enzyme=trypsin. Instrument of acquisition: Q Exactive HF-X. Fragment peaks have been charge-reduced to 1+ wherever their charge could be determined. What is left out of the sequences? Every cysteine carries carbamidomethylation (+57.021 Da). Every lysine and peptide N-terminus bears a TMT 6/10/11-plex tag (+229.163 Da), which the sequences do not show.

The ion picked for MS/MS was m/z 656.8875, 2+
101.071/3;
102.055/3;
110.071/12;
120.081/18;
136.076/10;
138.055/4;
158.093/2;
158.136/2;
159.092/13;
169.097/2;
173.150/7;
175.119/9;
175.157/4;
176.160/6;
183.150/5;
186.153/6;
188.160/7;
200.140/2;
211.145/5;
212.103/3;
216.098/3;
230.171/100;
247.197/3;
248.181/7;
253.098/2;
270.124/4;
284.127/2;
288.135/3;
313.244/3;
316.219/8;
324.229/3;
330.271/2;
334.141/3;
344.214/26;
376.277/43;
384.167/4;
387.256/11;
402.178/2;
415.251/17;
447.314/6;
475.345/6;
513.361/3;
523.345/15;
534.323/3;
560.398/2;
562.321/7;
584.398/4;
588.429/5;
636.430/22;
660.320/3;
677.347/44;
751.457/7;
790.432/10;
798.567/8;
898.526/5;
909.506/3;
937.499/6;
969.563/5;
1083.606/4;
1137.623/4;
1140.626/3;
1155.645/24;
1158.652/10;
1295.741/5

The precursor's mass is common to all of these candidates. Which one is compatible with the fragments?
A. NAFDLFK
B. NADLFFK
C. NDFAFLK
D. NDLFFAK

Answer: A
Tally of matched b and y ions: 12 for A, 8 for B, 6 for C and 5 for D.

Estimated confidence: almost certain, 99%
What each peak is: 120.081 (imm(F)); 230.171 (cleaved tag); 316.219 (a1); 334.141 (internal-AFD); 344.214 (b1); 376.277 (y1); 387.256 (a2); 415.251 (b2); 523.345 (y2); 534.323 (a3); 562.321 (b3); 636.430 (y3); 660.320 (b4-NH3); 677.347 (b4); 751.457 (y4); 790.432 (b5); 898.526 (y5); 909.506 (a6); 937.499 (b6); 969.563 (y6)